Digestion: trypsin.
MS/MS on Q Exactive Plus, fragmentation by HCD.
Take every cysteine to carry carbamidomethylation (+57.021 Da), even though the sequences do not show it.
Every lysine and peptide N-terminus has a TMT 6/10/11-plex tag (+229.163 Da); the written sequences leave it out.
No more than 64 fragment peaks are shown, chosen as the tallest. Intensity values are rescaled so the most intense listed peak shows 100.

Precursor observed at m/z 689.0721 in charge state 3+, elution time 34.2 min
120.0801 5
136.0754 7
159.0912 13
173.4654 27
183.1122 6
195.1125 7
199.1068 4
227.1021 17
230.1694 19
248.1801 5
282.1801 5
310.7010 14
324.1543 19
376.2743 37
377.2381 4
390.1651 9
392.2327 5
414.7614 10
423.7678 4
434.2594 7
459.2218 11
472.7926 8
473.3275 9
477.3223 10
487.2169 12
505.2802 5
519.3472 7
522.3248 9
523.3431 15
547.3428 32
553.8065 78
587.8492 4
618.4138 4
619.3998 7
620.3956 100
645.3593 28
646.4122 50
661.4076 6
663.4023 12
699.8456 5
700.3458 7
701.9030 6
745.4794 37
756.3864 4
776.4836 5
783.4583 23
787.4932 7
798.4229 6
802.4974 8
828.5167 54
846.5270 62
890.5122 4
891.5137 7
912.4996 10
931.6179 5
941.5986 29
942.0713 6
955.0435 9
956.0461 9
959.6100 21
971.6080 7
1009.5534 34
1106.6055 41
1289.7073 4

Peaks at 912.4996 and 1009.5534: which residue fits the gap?
A gap of 97.0538 fits proline (P), residue mass 97.0528.

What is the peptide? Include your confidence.
  FGIVVTLPPEYPFK, 0.99

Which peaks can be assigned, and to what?
y1 376.27
y2 523.34
y3 620.40
y3 2+ 310.70
y4 783.46
y4 2+ 392.23
y5 912.50
y6 1009.55
y6 2+ 505.28
y7 1106.61
y7 2+ 553.81
b1 377.24
b2 434.26
b3 547.34
b4 646.41
b5 745.48
b6 846.53
b7 959.61
b6-H2O 828.52
b7-H2O 941.60
a3 519.35
a4 618.41
a7 931.62
internal PP 195.11
internal PE-CO 199.11
internal PE 227.10
internal PPE 324.15
internal PEY 390.17
internal PPEY 487.22
immonium F 120.08
immonium Y 136.08
whole tag 230.17

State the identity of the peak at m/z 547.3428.
The peak at m/z 547.3428 is assigned to b3, which represents the first 3 residues (FGI), charge 1+.

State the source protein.
Histone transcription regulator 3 homolog (CTHT_0035880, G0S723, Chaetomium thermophilum), residues 2115 to 2128.

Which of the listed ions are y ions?
y1, y2, y3, y4, y5, y6 and y7.

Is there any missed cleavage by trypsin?
No.